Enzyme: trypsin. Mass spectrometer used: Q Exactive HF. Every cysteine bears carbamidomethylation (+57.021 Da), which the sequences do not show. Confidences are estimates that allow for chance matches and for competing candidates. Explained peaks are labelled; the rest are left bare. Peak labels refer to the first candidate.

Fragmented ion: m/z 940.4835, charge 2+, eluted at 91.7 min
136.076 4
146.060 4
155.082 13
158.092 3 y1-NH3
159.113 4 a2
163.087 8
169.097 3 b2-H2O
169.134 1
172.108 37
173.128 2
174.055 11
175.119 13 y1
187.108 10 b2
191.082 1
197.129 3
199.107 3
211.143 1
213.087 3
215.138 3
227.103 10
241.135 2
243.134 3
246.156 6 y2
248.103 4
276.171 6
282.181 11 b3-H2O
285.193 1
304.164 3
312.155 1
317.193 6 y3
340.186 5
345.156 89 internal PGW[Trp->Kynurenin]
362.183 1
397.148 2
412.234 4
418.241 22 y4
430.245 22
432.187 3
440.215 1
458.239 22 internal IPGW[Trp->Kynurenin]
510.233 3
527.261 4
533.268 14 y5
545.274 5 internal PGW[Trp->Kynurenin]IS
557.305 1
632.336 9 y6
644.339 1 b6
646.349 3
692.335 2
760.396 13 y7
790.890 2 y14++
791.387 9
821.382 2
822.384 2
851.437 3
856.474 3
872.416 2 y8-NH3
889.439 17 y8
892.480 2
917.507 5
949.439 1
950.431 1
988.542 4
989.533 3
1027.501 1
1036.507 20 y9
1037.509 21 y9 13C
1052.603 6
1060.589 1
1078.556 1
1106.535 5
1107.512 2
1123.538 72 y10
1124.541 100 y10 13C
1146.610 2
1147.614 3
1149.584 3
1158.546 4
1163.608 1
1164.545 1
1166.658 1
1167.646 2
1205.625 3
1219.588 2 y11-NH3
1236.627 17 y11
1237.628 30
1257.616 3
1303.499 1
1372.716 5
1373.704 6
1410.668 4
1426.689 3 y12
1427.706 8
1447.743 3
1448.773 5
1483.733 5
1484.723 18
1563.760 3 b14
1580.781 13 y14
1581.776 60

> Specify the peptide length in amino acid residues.
17 residues in total.

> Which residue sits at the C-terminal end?
R, that is, arginine.

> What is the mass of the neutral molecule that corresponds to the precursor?
With 1.00728 as the proton mass, (m/z − 1.00728) × 2 = 1878.952 Da.

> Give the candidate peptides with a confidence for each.
VSIPGW[Trp->Kynurenin]ISFEQVDTAAR, probability 0.90